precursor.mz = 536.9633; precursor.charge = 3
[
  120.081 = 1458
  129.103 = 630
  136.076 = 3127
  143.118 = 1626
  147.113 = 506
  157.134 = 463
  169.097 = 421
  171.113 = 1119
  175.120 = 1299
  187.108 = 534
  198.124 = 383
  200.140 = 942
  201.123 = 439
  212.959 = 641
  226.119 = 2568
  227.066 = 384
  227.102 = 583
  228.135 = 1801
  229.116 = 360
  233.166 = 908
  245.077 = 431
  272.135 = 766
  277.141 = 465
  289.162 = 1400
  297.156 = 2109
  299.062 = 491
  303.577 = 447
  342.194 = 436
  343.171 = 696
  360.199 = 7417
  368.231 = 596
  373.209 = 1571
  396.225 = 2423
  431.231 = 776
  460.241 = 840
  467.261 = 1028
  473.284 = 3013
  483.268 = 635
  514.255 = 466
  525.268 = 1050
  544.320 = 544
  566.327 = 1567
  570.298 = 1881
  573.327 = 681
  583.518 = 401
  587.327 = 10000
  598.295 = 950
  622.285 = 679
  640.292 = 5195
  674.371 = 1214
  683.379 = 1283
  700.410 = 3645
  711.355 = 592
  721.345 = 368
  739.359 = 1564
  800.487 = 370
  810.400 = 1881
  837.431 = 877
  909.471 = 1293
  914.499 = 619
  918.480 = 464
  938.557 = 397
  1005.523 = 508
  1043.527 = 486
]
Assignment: VAPQAVEDVLNIANR - 99%
Chemical formula: C69H117N21O23 | Monoisotopic mass: 1607.8631 Da | Error: +3.1 ppm | Matched intensity: 72% | Bonds covered: 12 of 14 | Protein: NAD kinase 2, mitochondrial (NADK2, A0A3Q1LR42) | Precursor neutral mass: 1607.868 Da
Fragment assignments: 587.327 = y5, 360.199 = y3, 640.292 = internal-PQAVED, 700.410 = y6, 473.284 = y4, 226.119 = internal-PQ, 396.225 = b4, 297.156 = internal-APQ, 570.298 = y5-17, 810.400 = b8, 228.135 = internal-LN, 143.118 = a2, 566.327 = b6, 289.162 = y2, 175.120 = y1, 909.471 = b9, 683.379 = y6-17, 171.113 = b2, 525.268 = internal-PQAVE, 467.261 = b5, 200.140 = internal-LN-28, 272.135 = y2-17, 343.171 = y3-17, 914.499 = y8, 368.231 = a4, 1005.523 = b10-17, 201.123 = internal-VE-28, 342.194 = y6-17^2, 245.077 = internal-ED, 169.097 = internal-AP, 227.066 = internal-ED-18, 198.124 = internal-PQ-28, 229.116 = internal-VE

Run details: The sample analysed here came from Bos taurus. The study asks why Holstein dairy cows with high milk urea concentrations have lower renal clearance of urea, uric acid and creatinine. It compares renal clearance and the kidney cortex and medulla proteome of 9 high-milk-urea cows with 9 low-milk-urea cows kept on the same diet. Sample conditions: strain: German Holstein; material: kidney cortex and medulla; medium: total mixed ration, 15% crude protein. Proteins were proteolysed with trypsin. Measurements were performed with Q Exactive HF as the instrument.